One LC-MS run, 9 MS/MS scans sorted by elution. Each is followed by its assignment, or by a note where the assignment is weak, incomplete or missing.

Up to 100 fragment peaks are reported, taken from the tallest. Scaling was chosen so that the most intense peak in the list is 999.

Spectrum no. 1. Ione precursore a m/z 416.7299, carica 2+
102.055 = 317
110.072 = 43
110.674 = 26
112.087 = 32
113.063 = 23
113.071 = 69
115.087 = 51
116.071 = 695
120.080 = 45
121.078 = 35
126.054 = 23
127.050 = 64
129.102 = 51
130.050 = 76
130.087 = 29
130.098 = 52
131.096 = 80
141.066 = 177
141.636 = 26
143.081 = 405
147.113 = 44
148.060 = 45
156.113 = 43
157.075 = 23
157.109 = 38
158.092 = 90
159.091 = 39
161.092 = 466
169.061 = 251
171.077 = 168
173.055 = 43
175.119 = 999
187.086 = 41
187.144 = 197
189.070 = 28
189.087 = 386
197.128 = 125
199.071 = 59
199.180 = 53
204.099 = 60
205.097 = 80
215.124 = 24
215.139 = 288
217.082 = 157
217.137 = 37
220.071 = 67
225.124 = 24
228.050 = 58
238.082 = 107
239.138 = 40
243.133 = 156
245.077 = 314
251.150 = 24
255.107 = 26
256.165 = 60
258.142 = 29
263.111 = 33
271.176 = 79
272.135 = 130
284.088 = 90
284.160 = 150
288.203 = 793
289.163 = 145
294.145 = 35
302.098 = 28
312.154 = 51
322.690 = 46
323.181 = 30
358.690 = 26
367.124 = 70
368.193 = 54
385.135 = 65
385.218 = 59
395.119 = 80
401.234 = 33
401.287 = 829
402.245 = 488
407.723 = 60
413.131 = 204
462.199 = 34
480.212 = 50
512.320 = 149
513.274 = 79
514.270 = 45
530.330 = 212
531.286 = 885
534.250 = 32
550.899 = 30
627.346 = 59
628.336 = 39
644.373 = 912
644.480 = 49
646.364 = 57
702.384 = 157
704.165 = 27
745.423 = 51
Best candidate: STLEINR (0.98)
Mods: none | Formula: C34H61N11O13 | Matched intensity: 41%
Peak labels:
m/z 175.12: y1
m/z 644.37: y5
m/z 531.29: y4
m/z 402.25: y3
m/z 161.09: a2
m/z 189.09: b2
m/z 102.06: imm(E)
m/z 171.08: b2-18
m/z 284.16: b3-18
m/z 289.16: y2
m/z 272.14: y2-17
m/z 158.09: y1-17
m/z 513.27: y4-18
m/z 407.72: parent-18^2+
m/z 627.35: y5-17
m/z 385.22: y3-17
m/z 745.42: y6
m/z 322.69: y5^2+
m/z 157.11: y1-18
m/z 112.09: imm(R-17)

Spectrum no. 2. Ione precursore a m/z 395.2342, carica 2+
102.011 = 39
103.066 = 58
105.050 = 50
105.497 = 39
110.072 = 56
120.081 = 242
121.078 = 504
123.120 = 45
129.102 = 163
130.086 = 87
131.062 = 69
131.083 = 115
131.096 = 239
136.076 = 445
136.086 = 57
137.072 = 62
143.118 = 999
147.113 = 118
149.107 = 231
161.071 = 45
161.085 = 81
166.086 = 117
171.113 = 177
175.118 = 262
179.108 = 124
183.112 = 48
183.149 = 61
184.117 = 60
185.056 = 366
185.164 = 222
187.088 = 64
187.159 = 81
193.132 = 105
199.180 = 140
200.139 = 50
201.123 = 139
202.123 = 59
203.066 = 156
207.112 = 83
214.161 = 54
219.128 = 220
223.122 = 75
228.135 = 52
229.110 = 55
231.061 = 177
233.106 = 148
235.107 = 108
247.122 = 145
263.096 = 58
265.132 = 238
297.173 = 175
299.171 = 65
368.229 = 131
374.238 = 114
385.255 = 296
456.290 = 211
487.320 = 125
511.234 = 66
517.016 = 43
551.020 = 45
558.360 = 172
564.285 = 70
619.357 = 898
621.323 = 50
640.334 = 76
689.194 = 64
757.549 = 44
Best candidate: AVYAPLR (0.60)
Peak labels:
m/z 143.12: a2
m/z 619.36: y5
m/z 136.08: imm(Y)
m/z 385.26: y3
m/z 175.12: y1
m/z 456.29: y4
m/z 171.11: b2
m/z 368.23: y3-17

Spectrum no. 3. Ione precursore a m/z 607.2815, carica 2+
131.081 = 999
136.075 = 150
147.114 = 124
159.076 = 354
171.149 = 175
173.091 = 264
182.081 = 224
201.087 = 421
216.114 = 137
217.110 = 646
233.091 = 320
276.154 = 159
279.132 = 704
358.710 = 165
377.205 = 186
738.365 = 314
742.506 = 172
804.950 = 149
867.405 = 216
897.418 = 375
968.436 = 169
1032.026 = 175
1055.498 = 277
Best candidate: unidentified

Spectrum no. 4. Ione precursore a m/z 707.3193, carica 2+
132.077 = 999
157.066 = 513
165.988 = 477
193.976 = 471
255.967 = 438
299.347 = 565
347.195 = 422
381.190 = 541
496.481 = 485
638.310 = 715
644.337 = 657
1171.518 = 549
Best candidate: NQSDSMIYQAEK (0.65)
Peak labels:
m/z 638.31: y5
m/z 1171.52: y10
m/z 347.20: y3

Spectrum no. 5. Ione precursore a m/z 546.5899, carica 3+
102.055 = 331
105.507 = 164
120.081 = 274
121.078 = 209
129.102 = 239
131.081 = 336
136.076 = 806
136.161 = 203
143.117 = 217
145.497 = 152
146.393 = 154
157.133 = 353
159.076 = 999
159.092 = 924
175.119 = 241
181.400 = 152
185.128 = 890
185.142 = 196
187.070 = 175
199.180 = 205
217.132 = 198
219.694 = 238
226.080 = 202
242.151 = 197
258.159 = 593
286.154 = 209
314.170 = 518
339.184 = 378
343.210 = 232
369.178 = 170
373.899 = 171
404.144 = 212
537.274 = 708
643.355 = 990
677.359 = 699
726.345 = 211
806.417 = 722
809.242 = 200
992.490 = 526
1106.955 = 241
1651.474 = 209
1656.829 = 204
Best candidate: not identified

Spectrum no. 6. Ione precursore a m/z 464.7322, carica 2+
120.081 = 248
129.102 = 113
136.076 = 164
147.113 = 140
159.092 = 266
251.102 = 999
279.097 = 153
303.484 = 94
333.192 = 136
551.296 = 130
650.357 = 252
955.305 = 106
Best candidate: DYVTRM[Oxidation]K (0.40); or DYVAFWK (0.35)
Another sequence also explains some of the peaks.
Peak labels, taking the likeliest candidate:
m/z 251.10: a2
m/z 650.36: y5
m/z 136.08: imm(Y)
m/z 279.10: b2
m/z 147.11: y1
m/z 551.30: y4
m/z 129.10: y1-18

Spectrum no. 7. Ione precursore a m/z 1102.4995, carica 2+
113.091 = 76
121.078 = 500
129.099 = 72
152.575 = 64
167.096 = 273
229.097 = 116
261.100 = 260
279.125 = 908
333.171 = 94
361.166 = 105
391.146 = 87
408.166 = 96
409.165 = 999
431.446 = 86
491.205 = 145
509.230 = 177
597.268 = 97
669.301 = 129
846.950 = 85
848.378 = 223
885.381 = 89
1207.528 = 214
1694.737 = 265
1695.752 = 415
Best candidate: not identified

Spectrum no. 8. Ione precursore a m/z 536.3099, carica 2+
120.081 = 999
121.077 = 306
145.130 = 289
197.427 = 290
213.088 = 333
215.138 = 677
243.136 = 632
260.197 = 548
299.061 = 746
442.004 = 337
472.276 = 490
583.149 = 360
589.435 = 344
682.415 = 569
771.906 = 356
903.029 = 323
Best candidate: IEFPLPDIK (0.80)
Peak labels:
m/z 120.08: imm(F)
m/z 215.14: a2
m/z 243.14: b2
m/z 682.42: y6
m/z 260.20: y2
m/z 472.28: y4
m/z 213.09: int. PD

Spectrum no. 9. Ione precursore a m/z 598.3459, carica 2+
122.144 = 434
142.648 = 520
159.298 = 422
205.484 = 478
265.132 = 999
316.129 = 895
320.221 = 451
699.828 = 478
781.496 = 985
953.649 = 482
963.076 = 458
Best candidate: WEVPLSLVPR (0.30); or WEVPISLVPR (0.30)
These differ only by I and L, which have the same mass.
Peak labels, taking the likeliest candidate:
m/z 781.50: y7
m/z 316.13: b2

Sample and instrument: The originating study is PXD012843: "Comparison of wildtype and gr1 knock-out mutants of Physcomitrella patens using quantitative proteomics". Sample species: Physcomitrium patens. Conditions of this sample: material: protonema; treatment: low light; mixed genotypes: wild type background (plastid roGFP2 sensor line) and gr1 knockout. The peptides come from proteins digested with trypsin. The instrument in this experiment was Q Exactive; ions were fragmented by HCD.